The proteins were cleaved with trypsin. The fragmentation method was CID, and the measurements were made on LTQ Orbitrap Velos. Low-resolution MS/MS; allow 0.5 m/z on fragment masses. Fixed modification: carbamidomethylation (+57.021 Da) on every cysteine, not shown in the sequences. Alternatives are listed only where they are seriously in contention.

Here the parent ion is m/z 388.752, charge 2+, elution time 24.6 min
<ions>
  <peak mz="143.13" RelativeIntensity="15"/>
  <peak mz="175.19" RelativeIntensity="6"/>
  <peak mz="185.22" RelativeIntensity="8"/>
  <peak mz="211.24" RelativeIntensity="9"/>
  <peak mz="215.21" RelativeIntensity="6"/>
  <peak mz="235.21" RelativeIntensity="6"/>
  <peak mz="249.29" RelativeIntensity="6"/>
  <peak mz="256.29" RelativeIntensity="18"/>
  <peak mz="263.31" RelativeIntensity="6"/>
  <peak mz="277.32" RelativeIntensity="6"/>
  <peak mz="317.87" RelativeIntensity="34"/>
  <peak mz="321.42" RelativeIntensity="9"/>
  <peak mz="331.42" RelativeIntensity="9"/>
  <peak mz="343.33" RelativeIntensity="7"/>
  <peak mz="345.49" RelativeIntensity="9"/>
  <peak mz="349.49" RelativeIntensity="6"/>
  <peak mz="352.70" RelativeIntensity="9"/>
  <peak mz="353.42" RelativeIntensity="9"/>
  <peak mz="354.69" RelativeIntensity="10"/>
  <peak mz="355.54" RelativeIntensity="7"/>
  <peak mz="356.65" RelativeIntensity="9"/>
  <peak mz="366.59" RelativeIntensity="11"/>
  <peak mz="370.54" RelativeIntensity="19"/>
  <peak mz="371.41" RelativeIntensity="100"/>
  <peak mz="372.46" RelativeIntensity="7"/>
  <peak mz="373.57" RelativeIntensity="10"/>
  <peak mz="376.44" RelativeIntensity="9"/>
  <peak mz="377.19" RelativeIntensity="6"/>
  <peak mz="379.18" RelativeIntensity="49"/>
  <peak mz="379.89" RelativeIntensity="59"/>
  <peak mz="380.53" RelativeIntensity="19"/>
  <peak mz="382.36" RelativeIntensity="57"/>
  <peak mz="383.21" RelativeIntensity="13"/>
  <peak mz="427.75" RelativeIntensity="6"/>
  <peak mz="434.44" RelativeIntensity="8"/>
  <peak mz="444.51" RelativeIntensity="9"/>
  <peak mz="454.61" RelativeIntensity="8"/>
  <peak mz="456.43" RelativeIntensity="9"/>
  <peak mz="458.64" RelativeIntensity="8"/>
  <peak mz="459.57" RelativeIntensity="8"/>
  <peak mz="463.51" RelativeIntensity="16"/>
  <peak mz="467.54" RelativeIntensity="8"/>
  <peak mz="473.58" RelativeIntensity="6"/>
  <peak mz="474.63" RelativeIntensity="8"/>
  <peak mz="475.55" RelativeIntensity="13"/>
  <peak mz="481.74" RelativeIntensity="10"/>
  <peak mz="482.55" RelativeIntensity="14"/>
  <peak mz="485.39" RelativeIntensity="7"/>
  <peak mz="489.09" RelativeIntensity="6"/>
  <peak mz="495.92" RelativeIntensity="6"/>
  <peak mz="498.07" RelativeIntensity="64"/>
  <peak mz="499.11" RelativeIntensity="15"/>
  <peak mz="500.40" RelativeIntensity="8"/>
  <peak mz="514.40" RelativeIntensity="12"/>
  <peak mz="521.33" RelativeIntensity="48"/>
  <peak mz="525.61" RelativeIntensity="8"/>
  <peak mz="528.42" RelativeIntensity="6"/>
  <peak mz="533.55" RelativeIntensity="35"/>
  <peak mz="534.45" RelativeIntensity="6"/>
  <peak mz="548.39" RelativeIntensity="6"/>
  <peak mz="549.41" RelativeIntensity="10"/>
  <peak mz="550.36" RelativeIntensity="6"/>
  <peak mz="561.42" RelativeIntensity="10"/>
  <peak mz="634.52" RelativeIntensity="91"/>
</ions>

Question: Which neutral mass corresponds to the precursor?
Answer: The neutral mass is 775.489 Da, from (m/z − 1.00728) × 2.

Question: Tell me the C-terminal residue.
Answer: Residue: lysine (K).

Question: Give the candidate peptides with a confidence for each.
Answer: AALSLPAK[Label:13C(6)]
Estimated confidence: good

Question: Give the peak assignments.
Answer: y6 = 634.52, precursor-H2O(2+) = 379.89, y5 = 521.33, y6(2+) = 317.87, b3 = 256.29, b2 = 143.13, y3 = 321.42, y7(2+) = 353.42, b5 = 456.43, y4 = 434.44, b4 = 343.33

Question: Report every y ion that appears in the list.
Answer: y3, y4, y5, y6 and y7.